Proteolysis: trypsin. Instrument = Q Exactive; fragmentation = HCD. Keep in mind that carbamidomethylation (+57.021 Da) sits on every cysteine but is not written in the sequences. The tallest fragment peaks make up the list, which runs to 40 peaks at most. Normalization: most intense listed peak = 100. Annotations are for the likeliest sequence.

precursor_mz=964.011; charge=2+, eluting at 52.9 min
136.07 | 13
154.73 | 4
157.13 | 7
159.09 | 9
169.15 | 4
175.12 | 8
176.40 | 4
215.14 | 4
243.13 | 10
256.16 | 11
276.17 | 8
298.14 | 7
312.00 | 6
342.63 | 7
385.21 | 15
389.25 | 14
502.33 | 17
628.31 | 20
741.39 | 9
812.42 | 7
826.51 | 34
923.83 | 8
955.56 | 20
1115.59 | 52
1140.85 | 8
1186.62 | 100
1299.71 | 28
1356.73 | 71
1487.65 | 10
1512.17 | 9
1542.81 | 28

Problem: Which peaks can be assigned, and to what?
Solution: imm. W at 159.09; y1 at 175.12; internal IT at 215.14; internal LE at 243.13; b3 at 256.16; y2 at 276.17; b4 at 385.21; y3 at 389.25; y4 at 502.33; b6 at 628.31; b7 at 741.39; b8 at 812.42; y8 at 826.51; y9 at 955.56; y10 at 1115.59; y11 at 1186.62; y12 at 1299.71; y13 at 1356.73; y14 at 1542.81

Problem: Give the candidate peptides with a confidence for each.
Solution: AALEWGIACEGPAVIITR
How sure: confident, 99%
Close rivals: none

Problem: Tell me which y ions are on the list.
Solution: y1, y2, y3, y4, y8, y9, y10, y11, y12, y13 and y14.

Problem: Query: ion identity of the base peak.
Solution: The signal at m/z 1186.62 is annotated y11: the last 11 residues (ACEGPAVIITR), charge 1+.

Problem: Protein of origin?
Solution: Indolepyruvate oxidoreductase subunit IorA (iorA, E6MF40, Pseudoramibacter alactolyticus), residues 494 to 511.

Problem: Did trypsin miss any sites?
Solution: None.